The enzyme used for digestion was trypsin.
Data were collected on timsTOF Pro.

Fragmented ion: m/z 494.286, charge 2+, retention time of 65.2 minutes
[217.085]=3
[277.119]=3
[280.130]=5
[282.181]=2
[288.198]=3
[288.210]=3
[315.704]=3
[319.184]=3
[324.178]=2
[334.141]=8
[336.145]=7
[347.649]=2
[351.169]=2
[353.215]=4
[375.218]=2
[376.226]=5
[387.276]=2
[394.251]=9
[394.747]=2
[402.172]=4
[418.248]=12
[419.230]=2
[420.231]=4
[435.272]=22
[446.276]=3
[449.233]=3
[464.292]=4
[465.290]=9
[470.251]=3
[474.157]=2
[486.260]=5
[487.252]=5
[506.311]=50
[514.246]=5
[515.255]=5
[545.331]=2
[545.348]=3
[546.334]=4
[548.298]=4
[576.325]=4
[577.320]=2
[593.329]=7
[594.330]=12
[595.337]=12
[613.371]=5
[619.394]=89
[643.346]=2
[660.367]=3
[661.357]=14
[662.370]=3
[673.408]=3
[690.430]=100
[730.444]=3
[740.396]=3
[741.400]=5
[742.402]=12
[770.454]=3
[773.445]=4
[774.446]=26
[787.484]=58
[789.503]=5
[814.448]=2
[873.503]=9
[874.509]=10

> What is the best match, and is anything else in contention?
1. EAPALAFLR (prob. 0.99)

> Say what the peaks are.
280.13 b3-H2O
282.18 PAL internal
351.17 b4-H2O
418.25 y3-NH3
435.27 y3
506.31 y4
613.37 PALAFL internal
619.39 y5
673.41 y6-NH3
690.43 y6
770.45 y7-NH3
787.48 y7